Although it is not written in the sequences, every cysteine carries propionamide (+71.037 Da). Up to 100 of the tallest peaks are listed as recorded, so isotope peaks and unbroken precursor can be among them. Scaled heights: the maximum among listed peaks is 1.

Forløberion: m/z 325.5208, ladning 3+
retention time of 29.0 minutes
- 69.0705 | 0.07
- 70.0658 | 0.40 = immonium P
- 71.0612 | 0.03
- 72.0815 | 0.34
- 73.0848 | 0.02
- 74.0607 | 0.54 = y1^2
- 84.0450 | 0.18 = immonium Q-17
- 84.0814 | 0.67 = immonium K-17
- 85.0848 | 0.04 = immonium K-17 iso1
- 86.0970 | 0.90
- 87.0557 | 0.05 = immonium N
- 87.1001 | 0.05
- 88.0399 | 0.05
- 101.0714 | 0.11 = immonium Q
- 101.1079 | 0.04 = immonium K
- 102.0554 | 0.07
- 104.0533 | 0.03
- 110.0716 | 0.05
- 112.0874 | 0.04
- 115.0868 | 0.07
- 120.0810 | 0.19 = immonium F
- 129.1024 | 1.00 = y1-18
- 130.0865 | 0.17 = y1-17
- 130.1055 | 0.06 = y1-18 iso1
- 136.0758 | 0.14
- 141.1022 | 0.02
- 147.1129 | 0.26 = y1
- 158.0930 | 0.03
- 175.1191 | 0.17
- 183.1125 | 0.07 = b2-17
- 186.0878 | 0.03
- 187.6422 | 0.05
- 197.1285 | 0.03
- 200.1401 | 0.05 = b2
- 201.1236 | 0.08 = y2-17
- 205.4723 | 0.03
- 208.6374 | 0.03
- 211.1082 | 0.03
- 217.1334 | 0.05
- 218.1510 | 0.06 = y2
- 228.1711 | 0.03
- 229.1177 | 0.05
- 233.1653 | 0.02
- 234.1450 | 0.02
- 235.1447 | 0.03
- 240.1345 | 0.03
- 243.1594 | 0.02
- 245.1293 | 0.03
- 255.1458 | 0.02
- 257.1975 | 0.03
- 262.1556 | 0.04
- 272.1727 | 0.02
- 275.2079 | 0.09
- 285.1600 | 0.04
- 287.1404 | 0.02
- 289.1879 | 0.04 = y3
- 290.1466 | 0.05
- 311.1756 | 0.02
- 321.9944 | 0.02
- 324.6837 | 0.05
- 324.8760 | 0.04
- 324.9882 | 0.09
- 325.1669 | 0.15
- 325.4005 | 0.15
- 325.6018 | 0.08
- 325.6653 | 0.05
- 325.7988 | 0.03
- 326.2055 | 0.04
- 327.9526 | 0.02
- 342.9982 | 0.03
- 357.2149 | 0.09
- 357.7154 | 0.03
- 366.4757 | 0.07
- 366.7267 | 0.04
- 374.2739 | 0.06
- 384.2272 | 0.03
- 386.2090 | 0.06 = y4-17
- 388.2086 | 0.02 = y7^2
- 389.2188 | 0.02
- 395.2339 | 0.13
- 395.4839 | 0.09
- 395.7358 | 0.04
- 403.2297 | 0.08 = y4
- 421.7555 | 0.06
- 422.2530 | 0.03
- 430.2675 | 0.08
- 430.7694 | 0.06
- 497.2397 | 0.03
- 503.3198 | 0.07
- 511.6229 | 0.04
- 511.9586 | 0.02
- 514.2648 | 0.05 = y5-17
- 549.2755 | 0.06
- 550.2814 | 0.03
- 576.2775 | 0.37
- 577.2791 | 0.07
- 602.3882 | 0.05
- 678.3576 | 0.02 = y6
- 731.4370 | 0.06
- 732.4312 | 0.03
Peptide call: AKPFQNAAK, very strong
Calculated mass: 973.5345 Da
Precursor error: +6.2 ppm
Explained intensity: 44%
Cleavages seen: 6 of 8
Source protein: Histone-lysine N-methyltransferase SETD1A (SETD1A, O15047)
Measured neutral mass: 973.541 Da

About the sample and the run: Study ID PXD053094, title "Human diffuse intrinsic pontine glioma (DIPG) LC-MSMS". The biological source of the sample is Homo sapiens. Protease used: trypsin. Instrument: Q Exactive HF (fragmentation by HCD).